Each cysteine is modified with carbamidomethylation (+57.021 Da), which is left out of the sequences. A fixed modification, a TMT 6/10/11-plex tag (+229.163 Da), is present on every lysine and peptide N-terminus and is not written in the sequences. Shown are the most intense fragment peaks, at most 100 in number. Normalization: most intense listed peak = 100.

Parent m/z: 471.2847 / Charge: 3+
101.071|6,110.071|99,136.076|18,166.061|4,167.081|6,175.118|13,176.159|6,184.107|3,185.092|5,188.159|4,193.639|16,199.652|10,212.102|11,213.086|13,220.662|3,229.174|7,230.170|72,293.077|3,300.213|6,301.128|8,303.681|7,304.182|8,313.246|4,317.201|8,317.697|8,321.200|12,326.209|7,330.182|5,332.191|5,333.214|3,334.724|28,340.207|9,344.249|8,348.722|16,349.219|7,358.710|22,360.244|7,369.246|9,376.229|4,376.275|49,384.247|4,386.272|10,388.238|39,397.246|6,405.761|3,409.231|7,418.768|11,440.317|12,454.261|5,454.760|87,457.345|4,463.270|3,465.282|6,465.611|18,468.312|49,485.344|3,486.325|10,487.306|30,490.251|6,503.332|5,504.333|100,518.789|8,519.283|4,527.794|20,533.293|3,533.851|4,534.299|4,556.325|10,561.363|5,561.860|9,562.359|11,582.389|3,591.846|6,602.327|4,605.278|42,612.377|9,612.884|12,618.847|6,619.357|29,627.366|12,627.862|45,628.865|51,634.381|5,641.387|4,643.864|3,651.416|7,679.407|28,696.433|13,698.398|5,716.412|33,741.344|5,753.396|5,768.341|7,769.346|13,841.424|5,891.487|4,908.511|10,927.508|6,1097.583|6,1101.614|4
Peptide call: RVPNPDQK, 99%
PTMs: only the fixed ones; Elemental formula: C56[13C]8H108N16[15N]2O17; Theoretical neutral mass: 1410.8349 Da; Intensity explained: 51%; Bonds covered: 7 of 7; From protein: Cartilage oligomeric matrix protein (COMP, A0A8V1AFJ0); Residues: 396-403; Protein's organism: Gallus gallus; Observed mass: 1410.832 Da; Stretches of unproven order: none
What each peak is:
  101.071 imm(Q)
  184.107 int PN-CO
  185.092 int PD-CO
  193.639 b1++
  212.102 int PN
  213.086 int PD
  230.170 cleaved tag
  340.207 b4-NH3++
  348.722 b4++
  358.710 y4++
  376.275 y1
  386.272 b1
  388.238 b5-H2O++
  397.246 b5++
  454.760 b6++
  457.345 a2
  465.282 precursor-H2O+++
  465.611 precursor-NH3+++
  468.312 b2-NH3
  485.344 b2
  486.325 y2-H2O
  487.306 y2-NH3
  504.333 y2
  518.789 b7++
  582.389 b3
  602.327 y3-NH3
  619.357 y3
  679.407 b4-NH3
  696.433 b4
  698.398 y4-H2O
  716.412 y4
  891.487 b6-NH3
  908.511 b6
  927.508 y6

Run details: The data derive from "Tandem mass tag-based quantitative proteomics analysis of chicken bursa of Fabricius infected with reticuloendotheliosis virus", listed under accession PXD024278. The biological material was derived from Gallus gallus. Sample details: strain: specific-pathogen-free chicken; material: bursa of Fabricius; fraction: 5. For digestion, trypsin was used. How were the spectra acquired? On Q Exactive Plus, using HCD.